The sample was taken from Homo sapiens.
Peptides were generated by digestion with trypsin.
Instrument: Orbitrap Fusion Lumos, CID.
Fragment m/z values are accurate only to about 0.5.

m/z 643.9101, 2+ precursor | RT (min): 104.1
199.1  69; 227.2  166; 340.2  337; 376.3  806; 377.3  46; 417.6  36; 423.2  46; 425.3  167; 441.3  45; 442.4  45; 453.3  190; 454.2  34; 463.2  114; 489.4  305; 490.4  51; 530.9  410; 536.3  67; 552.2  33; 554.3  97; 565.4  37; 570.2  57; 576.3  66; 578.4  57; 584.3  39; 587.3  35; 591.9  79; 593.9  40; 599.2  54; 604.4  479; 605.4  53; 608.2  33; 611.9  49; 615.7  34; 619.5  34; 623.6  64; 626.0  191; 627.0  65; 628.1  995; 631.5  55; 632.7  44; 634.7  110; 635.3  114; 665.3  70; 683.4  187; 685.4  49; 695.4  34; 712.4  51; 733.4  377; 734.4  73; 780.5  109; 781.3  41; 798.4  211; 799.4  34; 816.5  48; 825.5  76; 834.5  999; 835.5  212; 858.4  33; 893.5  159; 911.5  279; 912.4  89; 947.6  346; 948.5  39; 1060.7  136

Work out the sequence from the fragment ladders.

The precursor at m/z 643.9101 with charge 2+ has a neutral mass of 1285.806 Da.

Reading from the C-terminal end, the y series starts at water plus a proton (19.018):
y1 376.3: +357.3 = K(+229.16)
y2 489.4: +113.1 = L/I
y3 604.4: +115.0 = D
y4 733.4: +129.0 = E
y5 834.5: +101.1 = T
y6 947.6: +113.1 = L/I
y7 1060.7: +113.1 = L/I
The whole peptide (MH+) lies 226.1 above the last y ion, matching a gap that fits E + P, or L/I + L/I (order open)

For the b series, read from the N-terminus and start from a proton (1.007):
b2 227.2: +226.2 = a gap that fits E + P, or L/I + L/I (order open)
b3 340.2: +113.0 = L/I
b4 453.3: +113.1 = L/I
b5 554.3: +101.0 = T
b6 683.4: +129.1 = E
b7 798.4: +115.0 = D
b8 911.5: +113.1 = L/I
The last b ion falls 357.3 short of MH+ minus water, which corresponds to K(+229.16)

Partial sequence: (226.2 Da)LLTEDLK(tmt). Mass does not tell L from I, so L stands for either.

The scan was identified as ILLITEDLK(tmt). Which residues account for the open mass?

226.2 = IL (calculated 226.168)
Whole peptide: calculated 1285.806 Da, measured 1285.806.

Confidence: almost certain, 99%
Ions assigned: 376.3 [y1] | 489.4 [y2] | 604.4 [y3] | 733.4 [y4] | 834.5 [y5] | 947.6 [y6] | 1060.7 [y7] | 530.9 [y7(2+)] | 227.2 [b2] | 340.2 [b3] | 453.3 [b4] | 554.3 [b5] | 683.4 [b6] | 798.4 [b7] | 911.5 [b8] | 816.5 [y5-18] | 536.3 [b5-18] | 665.3 [b6-18] | 780.5 [b7-18] | 893.5 [b8-18] | 199.1 [a2] | 425.3 [a4] | 634.7 [precursor-18(2+)] | 377.3 [y1 isotope] | 454.2 [b4 isotope] | 490.4 [y2 isotope] | 605.4 [y3 isotope] | 734.4 [y4 isotope] | 781.3 [b7-18 isotope] | 799.4 [b7 isotope] | 835.5 [y5 isotope] | 912.4 [b8 isotope] | 948.5 [y6 isotope]